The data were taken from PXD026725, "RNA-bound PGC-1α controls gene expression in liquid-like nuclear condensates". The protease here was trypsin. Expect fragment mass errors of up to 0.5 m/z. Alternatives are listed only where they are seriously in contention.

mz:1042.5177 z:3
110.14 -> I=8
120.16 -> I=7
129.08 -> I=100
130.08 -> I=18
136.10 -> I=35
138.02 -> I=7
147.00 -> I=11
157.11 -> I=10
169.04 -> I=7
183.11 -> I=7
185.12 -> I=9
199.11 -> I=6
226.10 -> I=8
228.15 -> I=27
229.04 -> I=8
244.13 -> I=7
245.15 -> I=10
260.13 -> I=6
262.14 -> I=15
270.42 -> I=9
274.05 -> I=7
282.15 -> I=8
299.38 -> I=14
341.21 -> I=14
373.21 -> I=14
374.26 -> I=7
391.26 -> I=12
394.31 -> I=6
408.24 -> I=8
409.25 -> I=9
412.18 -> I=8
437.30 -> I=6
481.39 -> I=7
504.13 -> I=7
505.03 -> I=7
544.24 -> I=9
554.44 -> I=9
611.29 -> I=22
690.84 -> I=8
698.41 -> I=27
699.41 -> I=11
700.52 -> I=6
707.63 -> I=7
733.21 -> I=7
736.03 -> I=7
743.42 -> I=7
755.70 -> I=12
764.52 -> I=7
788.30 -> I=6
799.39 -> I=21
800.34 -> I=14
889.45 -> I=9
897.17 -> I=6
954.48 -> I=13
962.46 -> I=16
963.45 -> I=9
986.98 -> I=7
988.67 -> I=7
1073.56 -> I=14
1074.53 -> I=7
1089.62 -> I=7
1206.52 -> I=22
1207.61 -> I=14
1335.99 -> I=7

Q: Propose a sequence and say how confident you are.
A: VKAIYDIERPDLITYEPFYTSGYEDK
Confidence: 99%

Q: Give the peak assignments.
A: imm(F) = 120.16, y1-H2O = 129.08, imm(Y) = 136.10, y1 = 147.00, b2 = 228.15, y2-H2O = 244.13, y2-NH3 = 245.15, y2 = 262.14, b3-NH3 = 282.15, b3 = 299.38, y3-H2O = 373.21, y3 = 391.26, b4-H2O = 394.31, b4 = 412.18, y4 = 554.44, y5 = 611.29, y6 = 698.41, y6 iso1 = 699.41, b12++ = 707.63, y7 = 799.39, y8 = 962.46, y8 iso1 = 963.45, b18-H2O++ = 1073.56, y10 = 1206.52, y10 iso1 = 1207.61